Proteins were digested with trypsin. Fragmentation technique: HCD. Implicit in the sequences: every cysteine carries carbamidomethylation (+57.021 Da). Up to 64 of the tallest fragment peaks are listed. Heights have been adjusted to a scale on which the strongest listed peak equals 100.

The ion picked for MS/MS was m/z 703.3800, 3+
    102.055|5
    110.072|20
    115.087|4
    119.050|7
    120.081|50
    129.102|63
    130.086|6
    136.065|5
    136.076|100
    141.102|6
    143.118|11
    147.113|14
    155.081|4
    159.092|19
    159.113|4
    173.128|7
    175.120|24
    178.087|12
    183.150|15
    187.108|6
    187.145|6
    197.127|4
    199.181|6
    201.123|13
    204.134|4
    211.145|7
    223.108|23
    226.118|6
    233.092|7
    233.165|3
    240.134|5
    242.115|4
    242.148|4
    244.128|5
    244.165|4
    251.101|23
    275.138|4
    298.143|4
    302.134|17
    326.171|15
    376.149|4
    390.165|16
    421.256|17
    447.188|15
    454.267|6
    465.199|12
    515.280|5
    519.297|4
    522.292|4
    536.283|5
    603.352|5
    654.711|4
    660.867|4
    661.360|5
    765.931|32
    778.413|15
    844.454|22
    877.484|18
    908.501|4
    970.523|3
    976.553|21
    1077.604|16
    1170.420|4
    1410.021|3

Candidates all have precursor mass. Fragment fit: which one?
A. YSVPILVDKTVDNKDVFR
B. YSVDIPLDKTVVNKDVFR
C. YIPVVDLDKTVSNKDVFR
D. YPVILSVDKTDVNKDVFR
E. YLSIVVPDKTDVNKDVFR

Result: B, YSVDIPLDKTVVNKDVFR. Looking at matched b and y ions, we get 6 for A, 13 for B, 6 for C, 6 for D and 6 for E.

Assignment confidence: fairly confident, 90%
Peak labels: 120.081 -> Imm-F; 136.076 -> Imm-Y; 159.113 -> internal-SV-CO; 173.128 -> internal-TV-CO; 175.120 -> y1; 183.150 -> internal-IP-CO; 187.108 -> internal-SV; 201.123 -> internal-TV; 211.145 -> internal-IP; 223.108 -> a2; 233.092 -> b2-H2O; 244.128 -> internal-DK; 251.101 -> b2; 302.134 -> internal-SVD; 326.171 -> internal-DIP; 421.256 -> y3; 447.188 -> b4-H2O; 454.267 -> internal-PLDK; 465.199 -> b4; 536.283 -> y4; 603.352 -> y10++; 660.867 -> y11++; 765.931 -> y13++; 778.413 -> y6; 844.454 -> b15++; 877.484 -> y7; 976.553 -> y8; 1077.604 -> y9